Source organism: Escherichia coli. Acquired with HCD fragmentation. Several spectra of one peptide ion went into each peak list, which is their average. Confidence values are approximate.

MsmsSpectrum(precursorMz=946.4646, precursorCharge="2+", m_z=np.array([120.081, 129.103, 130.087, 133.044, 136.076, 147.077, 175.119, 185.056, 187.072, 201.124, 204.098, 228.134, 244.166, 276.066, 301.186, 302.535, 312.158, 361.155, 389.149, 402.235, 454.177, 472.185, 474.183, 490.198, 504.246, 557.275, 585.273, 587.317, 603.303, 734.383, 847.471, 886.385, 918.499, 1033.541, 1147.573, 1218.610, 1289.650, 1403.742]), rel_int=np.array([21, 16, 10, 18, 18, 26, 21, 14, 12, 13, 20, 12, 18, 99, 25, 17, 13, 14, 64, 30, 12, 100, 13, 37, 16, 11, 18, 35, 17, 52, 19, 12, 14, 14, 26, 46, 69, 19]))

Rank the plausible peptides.
C(+57.02)DLTIAADNAIFGQTGPK, very strong, 99%

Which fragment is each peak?
y2 (244.17) | y3 (301.19) | y4 (402.24) | y6 (587.32) | y7 (734.38) | y8 (847.47) | y9 (918.50) | y11 (1147.57) | y12 (1218.61) | y13 (1289.65) | b2 (276.07) | b3 (389.15) | b4 (490.20) | y1-H2O (129.10) | y1-NH3 (130.09) | b4-H2O (472.19) | b5-H2O (585.27) | a1 (133.04) | a3 (361.16) | internal AD (187.07) | imm. F (120.08)

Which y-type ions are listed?
y2, y3, y4, y6, y7, y8, y9, y11, y12 and y13.

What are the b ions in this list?
b2, b3 and b4.

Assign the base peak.
m/z 472.185 = b4-H2O; the first 4 residues (CDLT), charge 1+ after loss of water.